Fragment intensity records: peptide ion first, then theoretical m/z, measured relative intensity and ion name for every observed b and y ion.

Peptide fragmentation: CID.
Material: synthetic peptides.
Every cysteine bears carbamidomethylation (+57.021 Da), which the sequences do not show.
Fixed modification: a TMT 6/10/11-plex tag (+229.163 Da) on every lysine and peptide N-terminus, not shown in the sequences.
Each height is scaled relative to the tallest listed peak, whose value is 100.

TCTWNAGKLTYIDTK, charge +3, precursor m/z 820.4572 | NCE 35
Peak: 331.218, Intensity: 5 "b1"
Peak: 376.276, Intensity: 13 "y1"
Peak: 434.753, Intensity: 1 "y5++"
Peak: 477.323, Intensity: 87 "y2"
Peak: 485.276, Intensity: 1 "y6++"
Peak: 491.249, Intensity: 4 "b2"
Peak: 592.350, Intensity: 24 "y3"
Peak: 689.371, Intensity: 49 "b8++"
Peak: 705.434, Intensity: 15 "y4"
Peak: 720.447, Intensity: 6 "y8++"
Peak: 745.913, Intensity: 47 "b9++"
Peak: 748.958, Intensity: 10 "y9++"
Peak: 778.376, Intensity: 16 "b4"
Peak: 784.477, Intensity: 46 "y10++"
Peak: 796.437, Intensity: 46 "b10++"
Peak: 841.498, Intensity: 9 "y11++"
Peak: 868.498, Intensity: 23 "y5"
Peak: 877.969, Intensity: 36 "b11++"
Peak: 892.418, Intensity: 9 "b5"
Peak: 934.511, Intensity: 40 "b12++"
Peak: 963.456, Intensity: 11 "b6"
Peak: 969.545, Intensity: 24 "y6"
Peak: 985.062, Intensity: 12 "y13++"
Peak: 992.024, Intensity: 100 "b13++"
Peak: 1020.477, Intensity: 9 "b7"
Peak: 1042.548, Intensity: 11 "b14++"
Peak: 1065.077, Intensity: 8 "y14++"
Peak: 1082.630, Intensity: 13 "y7"
Peak: 1377.735, Intensity: 1 "b8"
Peak: 1496.909, Intensity: 1 "y9"
Peak: 1983.041, Intensity: 2 "b13"

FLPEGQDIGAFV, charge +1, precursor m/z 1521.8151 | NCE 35
Peak: 490.323, Intensity: 15 "b2"
Peak: 587.375, Intensity: 1 "b3"
Peak: 716.418, Intensity: 16 "b4"
Peak: 773.440, Intensity: 4 "b5"
Peak: 901.498, Intensity: 13 "b6"
Peak: 1016.525, Intensity: 100 "b7"
Peak: 1032.500, Intensity: 26 "y10"
Peak: 1129.609, Intensity: 40 "b8"
Peak: 1145.584, Intensity: 11 "y11"
Peak: 1186.631, Intensity: 27 "b9"
Peak: 1257.668, Intensity: 56 "b10"
Peak: 1404.736, Intensity: 53 "b11"

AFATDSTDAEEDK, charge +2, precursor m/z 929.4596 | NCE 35
Peak: 301.207, Intensity: 8 "b1"
Peak: 376.276, Intensity: 65 "y1"
Peak: 448.276, Intensity: 20 "b2"
Peak: 491.303, Intensity: 13 "y2"
Peak: 518.753, Intensity: 1 "y7++"
Peak: 519.313, Intensity: 16 "b3"
Peak: 620.345, Intensity: 29 "y3"
Peak: 705.825, Intensity: 2 "y11++"
Peak: 735.387, Intensity: 100 "b5"
Peak: 749.388, Intensity: 7 "y4"
Peak: 779.359, Intensity: 2 "y12++"
Peak: 820.425, Intensity: 75 "y5"
Peak: 822.419, Intensity: 11 "b6"
Peak: 935.452, Intensity: 4 "y6"
Peak: 1036.500, Intensity: 8 "y7"
Peak: 1038.494, Intensity: 70 "b8"
Peak: 1109.531, Intensity: 9 "b9"
Peak: 1123.532, Intensity: 87 "y8"
Peak: 1238.559, Intensity: 30 "y9"
Peak: 1339.606, Intensity: 15 "y10"
Peak: 1367.616, Intensity: 14 "b11"
Peak: 1410.643, Intensity: 18 "y11"
Peak: 1482.643, Intensity: 67 "b12"
Peak: 1557.712, Intensity: 14 "y12"

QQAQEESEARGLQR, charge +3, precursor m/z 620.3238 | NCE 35
Peak: 175.119, Intensity: 1 "y1"
Peak: 303.178, Intensity: 3 "y2"
Peak: 315.196, Intensity: 1 "y5++"
Peak: 350.714, Intensity: 65 "y6++"
Peak: 358.229, Intensity: 12 "b1"
Peak: 415.236, Intensity: 2 "y7++"
Peak: 416.262, Intensity: 3 "y3"
Peak: 458.752, Intensity: 47 "y8++"
Peak: 473.283, Intensity: 27 "y4"
Peak: 486.287, Intensity: 20 "b2"
Peak: 523.273, Intensity: 37 "y9++"
Peak: 557.324, Intensity: 23 "b3"
Peak: 587.794, Intensity: 100 "y10++"
Peak: 651.823, Intensity: 3 "y11++"
Peak: 685.383, Intensity: 24 "b4"
Peak: 687.342, Intensity: 9 "y12++"
Peak: 693.844, Intensity: 15 "b10++"
Peak: 700.421, Intensity: 3 "y6"
Peak: 722.355, Intensity: 6 "b11++"
Peak: 751.371, Intensity: 9 "y13++"
Peak: 778.897, Intensity: 19 "b12++"
Peak: 814.426, Intensity: 30 "b5"
Peak: 829.464, Intensity: 13 "y7"
Peak: 842.926, Intensity: 43 "b13++"
Peak: 916.496, Intensity: 3 "y8"
Peak: 943.468, Intensity: 25 "b6"
Peak: 1030.500, Intensity: 3 "b7"
Peak: 1045.538, Intensity: 1 "y9"
Peak: 1159.543, Intensity: 14 "b8"
Peak: 1230.580, Intensity: 1 "b9"